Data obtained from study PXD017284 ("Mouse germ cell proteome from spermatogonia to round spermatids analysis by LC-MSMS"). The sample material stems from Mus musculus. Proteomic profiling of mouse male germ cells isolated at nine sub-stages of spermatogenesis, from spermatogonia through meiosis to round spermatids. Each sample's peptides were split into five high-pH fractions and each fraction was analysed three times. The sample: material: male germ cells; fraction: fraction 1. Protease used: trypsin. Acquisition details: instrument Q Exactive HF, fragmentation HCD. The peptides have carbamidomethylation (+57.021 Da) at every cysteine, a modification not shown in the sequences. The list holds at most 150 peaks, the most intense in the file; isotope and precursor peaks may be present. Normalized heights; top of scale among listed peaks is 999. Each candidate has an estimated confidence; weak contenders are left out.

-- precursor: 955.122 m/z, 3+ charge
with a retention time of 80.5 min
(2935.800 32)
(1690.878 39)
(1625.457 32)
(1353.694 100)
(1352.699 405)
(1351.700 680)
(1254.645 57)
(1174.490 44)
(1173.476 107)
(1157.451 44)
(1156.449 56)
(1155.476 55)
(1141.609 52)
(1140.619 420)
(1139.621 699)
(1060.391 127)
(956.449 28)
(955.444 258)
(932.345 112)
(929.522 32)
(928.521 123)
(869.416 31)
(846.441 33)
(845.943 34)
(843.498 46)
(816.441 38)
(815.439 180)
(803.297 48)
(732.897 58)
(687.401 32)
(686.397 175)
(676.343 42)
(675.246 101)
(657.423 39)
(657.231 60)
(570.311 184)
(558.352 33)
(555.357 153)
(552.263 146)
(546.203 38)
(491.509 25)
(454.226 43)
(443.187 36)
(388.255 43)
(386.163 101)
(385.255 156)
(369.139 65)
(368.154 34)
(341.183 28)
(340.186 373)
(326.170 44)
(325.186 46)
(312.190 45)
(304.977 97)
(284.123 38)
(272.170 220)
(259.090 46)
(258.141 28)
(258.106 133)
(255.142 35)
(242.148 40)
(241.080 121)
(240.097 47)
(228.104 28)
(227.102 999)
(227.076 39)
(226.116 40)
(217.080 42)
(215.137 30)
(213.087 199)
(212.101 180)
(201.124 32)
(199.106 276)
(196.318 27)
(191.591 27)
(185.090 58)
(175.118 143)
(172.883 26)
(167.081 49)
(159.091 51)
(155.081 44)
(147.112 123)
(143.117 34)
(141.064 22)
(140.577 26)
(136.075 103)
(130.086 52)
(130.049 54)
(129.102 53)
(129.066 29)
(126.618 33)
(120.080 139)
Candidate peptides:
#1 ATEDEEQEQIPELPDPNLEMGILPR	very high
Modified residues: none
Elemental formula: C122H195N31O46S
Explained intensity: 80%
Cleavages seen: 17 of 24
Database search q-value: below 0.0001
Source protein: DNA polymerase alpha catalytic subunit (Pola1, P33609)
Residues: 893-917
Neutral mass: 2862.344 Da
Order taken from the database: A1-E5, P11-E12, P16-N17, G21-I22
Interpreted peaks:
| m/z | ion |
|---|---|
| 175.118 | y1 |
| 272.170 | y2 |
| 385.255 | y3 |
| 555.357 | y5 |
| 686.397 | y6 |
| 815.439 | y7 |
| 928.521 | y8 |
| 1139.621 | y10 |
| 570.311 | y10²⁺ |
| 1254.645 | y11 |
| 1351.700 | y12 |
| 676.343 | y12²⁺ |
| 732.897 | y13²⁺ |
| 1690.878 | y15 |
| 845.943 | y15²⁺ |
| 546.203 | b5 |
| 675.246 | b6 |
| 803.297 | b7 |
| 932.345 | b8 |
| 1060.391 | b9 |
| 1173.476 | b10 |
| 255.142 | y2-NH3 |
| 155.081 | b2-H2O |
| 284.123 | b3-H2O |
| 657.231 | b6-H2O |
| 1155.476 | b10-H2O |
| 1156.449 | b10-NH3 |
| 185.090 | int PD-CO |
| 199.106 | int PE-CO |
| 212.101 | int PN |
| 213.087 | int PD |
| 227.102 | int PE |
| 240.097 | int EQ-H2O |
| 241.080 | int EE-H2O |
| 242.148 | int QI |
| 258.106 | int EQ |
| 259.090 | int EE |
| 325.186 | int PNL |
| 326.170 | int LPD |
| 340.186 | int IPE |
| 368.154 | int QEQ-H2O |
| 386.163 | int QEQ |
| 454.226 | int PNLE |
| 552.263 | int PELPD |
| 228.104 | int PE 13C |
| 687.401 | y6 13C |
| 816.441 | y7 13C |
| 846.441 | y15²⁺ 13C |
| 929.522 | y8 13C |
| 1140.619 | y10 13C |
| 1157.451 | b10-NH3 13C |
| 1352.699 | y12 13C |
| 1353.694 | y12 13C2 |